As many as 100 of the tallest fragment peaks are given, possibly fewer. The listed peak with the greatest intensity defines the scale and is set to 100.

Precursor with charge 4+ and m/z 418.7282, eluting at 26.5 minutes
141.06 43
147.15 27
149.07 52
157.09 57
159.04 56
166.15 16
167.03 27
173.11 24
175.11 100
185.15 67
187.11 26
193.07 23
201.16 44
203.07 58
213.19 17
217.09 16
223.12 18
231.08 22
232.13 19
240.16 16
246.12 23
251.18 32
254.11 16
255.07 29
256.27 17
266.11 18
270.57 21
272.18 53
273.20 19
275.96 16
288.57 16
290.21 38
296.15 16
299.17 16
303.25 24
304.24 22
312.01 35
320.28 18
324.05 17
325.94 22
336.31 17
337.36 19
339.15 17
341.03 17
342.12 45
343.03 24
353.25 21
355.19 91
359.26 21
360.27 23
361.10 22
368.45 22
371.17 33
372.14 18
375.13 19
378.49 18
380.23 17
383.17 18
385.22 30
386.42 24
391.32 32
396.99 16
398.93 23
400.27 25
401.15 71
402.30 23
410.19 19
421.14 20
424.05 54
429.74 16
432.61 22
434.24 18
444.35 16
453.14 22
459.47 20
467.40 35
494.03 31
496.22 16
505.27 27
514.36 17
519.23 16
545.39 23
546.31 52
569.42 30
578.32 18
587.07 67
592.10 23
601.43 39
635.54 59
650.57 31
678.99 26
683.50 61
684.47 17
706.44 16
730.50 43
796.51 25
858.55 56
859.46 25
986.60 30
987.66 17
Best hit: LSDSPSVKKESELPR (very high, 99%)
Mass error: -0.1 ppm | Matched intensity: 22% | Bonds covered: 11 of 14 | Source protein: Polymerase delta-interacting protein 3 (Poldip3, Q8BG81) | Measured neutral mass: 1670.884 Da
Ions assigned: y_1+ (175.11) | y_2+ (272.18) | y_4+ (514.36) | y_5+ (601.43) | y_6+ (730.50) | y_7+ (858.55) | y_7++ (429.74) | y_8+ (986.60) | y_8++ (494.03) | y_10++ (587.07) | y_11++ (635.54) | y_12++ (678.99) | b_2+ (201.16) | y_3+ or b_4-H2O+ (385.22) | y_7+ 13C (859.46) | y_8+ 13C (987.66)

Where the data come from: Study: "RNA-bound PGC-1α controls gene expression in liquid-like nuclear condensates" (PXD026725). Sample from Mus musculus. Digest: trypsin. Expect fragment mass errors of up to 0.5 m/z.